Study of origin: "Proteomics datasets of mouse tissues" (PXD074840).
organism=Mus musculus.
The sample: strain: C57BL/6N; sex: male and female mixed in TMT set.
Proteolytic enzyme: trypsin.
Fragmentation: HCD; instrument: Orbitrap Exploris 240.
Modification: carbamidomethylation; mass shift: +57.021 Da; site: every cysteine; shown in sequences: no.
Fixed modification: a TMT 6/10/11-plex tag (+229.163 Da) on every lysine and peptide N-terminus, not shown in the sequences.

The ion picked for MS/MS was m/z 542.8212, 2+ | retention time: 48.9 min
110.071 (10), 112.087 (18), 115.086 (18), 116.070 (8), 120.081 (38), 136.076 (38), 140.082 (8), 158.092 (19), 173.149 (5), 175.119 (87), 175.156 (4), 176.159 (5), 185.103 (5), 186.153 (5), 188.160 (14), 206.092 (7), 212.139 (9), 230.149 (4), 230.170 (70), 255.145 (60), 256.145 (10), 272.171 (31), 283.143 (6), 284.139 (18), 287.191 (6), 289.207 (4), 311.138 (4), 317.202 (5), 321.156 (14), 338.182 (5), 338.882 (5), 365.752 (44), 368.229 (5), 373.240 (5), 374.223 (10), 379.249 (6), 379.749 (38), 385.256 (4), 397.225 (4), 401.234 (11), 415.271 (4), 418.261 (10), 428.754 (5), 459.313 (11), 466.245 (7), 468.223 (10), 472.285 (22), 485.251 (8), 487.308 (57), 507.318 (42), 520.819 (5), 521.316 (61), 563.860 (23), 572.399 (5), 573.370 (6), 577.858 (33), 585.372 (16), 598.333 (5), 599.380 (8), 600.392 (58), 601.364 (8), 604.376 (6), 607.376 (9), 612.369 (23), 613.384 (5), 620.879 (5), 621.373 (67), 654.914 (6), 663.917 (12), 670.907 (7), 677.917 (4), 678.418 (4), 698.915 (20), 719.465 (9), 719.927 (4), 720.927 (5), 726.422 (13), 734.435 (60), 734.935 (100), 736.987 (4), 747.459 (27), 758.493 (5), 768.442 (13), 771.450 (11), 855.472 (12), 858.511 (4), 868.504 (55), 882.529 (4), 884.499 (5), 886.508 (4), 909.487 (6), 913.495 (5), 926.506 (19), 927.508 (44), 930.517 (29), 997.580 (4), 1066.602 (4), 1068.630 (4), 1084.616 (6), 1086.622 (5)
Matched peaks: {"imm. R-NH3": 112.087, "imm. F": 120.081, "imm. Y": 136.076, "y1-NH3": 158.092, "y1": 175.119, "cleaved tag": 230.170, "a1": 289.207, "b1": 317.202, "y2-NH3": 321.156, "y2": 338.182, "b2": 374.223, "a3": 459.313, "y3-NH3": 468.223, "y3": 485.251, "b3": 487.308, "a4": 572.399, "y4": 598.333, "b4": 600.392, "a5": 719.465, "b5": 747.459, "y6": 768.442}
Ranked matches:
* SGLIFYR [99%]
Elemental formula: C49[13C]4H82N11[15N]O12
Calculated monoisotopic mass: 1083.6280 Da
Intensity explained: 30%
Backbone bonds with an ion: 6 of 6
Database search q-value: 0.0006
From protein: Serine hydroxymethyltransferase, mitochondrial (Shmt2, Q9CZN7)
Protein positions: 287-293
Taxon: Mus musculus
Precursor neutral mass: 1083.628 Da
Order not shown by the fragments: none
Looks chimeric with: GNKPWISLPR (3+, m/z 542.67): y2 272.171, y3 385.256, b2 401.234, y4 472.285, y5 585.372, b3 758.493, y6 771.450, y7 868.504